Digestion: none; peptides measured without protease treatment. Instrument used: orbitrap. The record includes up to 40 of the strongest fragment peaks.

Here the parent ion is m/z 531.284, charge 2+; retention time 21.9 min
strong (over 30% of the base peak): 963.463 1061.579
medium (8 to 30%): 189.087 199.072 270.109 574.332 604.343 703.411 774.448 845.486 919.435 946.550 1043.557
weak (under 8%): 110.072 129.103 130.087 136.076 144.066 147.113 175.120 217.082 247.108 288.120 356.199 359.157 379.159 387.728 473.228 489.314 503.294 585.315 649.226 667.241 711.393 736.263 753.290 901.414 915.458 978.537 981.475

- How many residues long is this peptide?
  Residues: 10.

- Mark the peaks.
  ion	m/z
y1	147.113
y4	489.314
y5	604.343
y6	703.411
y7	774.448
y7++	387.728
y8	845.486
b2	217.082
b3	288.120
b4	359.157
b9	915.458
y1-H2O	129.103
y1-NH3	130.087
b2-H2O	199.072
b3-H2O	270.109
a2	189.087

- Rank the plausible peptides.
  DTAAVDRSVK
Probability: 0.99
Other possibilities: nothing close

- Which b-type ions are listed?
  b2, b3, b4 and b9.

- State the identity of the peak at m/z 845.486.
  It is y8 at m/z 845.486: the last 8 residues (AAVDRSVK), charge 1+.

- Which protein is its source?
  Protein zwilch homolog (ZWILCH, Q9H900), residues 328 to 337.

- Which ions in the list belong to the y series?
  y1, y4, y5, y6, y7 and y8.